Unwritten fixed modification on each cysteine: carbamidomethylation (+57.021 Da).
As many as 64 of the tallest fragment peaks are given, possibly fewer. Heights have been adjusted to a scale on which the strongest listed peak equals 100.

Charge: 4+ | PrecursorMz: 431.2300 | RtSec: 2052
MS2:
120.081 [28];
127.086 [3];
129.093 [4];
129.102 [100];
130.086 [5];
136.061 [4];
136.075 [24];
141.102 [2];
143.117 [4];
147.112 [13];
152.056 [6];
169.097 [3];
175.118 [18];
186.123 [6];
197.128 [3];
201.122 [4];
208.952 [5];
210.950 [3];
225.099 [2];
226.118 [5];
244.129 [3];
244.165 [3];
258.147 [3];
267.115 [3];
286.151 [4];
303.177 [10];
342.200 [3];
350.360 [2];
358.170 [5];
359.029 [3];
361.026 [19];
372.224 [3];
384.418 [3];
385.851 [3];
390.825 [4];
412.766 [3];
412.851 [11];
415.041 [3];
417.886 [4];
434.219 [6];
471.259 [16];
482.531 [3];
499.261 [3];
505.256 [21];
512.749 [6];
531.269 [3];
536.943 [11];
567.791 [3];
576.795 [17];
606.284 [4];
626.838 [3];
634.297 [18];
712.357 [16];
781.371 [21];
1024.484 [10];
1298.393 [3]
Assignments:
m/z 175.118: y1
m/z 303.177: y2
m/z 434.219: y3
m/z 505.256: y4
m/z 634.297: y5
m/z 781.371: y6
m/z 1024.484: y8
m/z 512.749: y8^2
m/z 576.795: y9^2
m/z 417.886: y10^3
m/z 712.357: y12^2
m/z 536.943: y14^3
m/z 471.259: b5
m/z 286.151: y2-NH3
m/z 567.791: y9-H2O^2
m/z 141.102: b3-H2O^2
m/z 143.117: a2
m/z 186.123: internal GK
m/z 244.129: internal KD
m/z 358.170: internal GKGD
m/z 372.224: internal KDK
m/z 120.081: F immonium
Plausible peptides:
1. LGKGDVKDKFEAMQR	secure
Formula: C74H124N22O23S | Monoisotopic mass: 1720.8930 Da | Mass error: -1.2 ppm | Taxon: Homo sapiens | Precursor neutral mass: 1720.891 Da | Residues whose order the peaks leave open: G2-K3, G4-D5, D8-K9

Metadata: Sample origin: Homo sapiens. The sample was digested using trypsin. Fragment ions were generated by HCD.